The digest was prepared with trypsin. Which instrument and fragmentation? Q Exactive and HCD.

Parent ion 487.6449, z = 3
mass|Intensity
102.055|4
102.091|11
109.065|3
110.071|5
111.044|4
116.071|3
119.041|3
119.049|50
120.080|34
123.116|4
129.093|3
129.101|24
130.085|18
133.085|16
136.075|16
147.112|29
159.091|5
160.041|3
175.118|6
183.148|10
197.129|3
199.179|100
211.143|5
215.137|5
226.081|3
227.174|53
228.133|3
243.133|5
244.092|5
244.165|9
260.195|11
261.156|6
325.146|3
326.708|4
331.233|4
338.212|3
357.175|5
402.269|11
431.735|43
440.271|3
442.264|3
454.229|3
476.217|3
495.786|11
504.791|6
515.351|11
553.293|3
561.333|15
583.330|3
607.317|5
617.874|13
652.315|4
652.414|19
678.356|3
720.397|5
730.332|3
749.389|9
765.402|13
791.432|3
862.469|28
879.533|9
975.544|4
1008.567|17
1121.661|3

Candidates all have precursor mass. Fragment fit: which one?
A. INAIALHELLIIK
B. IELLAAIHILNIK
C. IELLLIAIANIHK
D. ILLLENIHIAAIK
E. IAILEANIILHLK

Answer: D (ILLLENIHIAAIK). b and y ion matches: 6 for A, 4 for B, 4 for C, 15 for D and 2 for E.

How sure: 0.99
Ions assigned: 199.179 -> a2+, 227.174 -> b2+, 147.112 -> y1+, 129.101 -> y1-H2O+, 652.414 -> y6+, 130.085 -> y1-NH3+, 1008.567 -> y9+, 561.333 -> y10++, 617.874 -> y11++, 515.351 -> y5+, 495.786 -> y9-H2O++, 260.195 -> y2+, 402.269 -> y4+, 879.533 -> y8+, 504.791 -> y9++, 357.175 -> internal LEN, 243.133 -> internal LE, 215.137 -> internal LE-CO, 244.092 -> internal EN, 110.071 -> H immonium, 326.708 -> y6++, 331.233 -> y3+, 102.055 -> E immonium, 226.081 -> internal EN-H2O, 228.133 -> internal NI, 440.271 -> y8++, 1121.661 -> y10+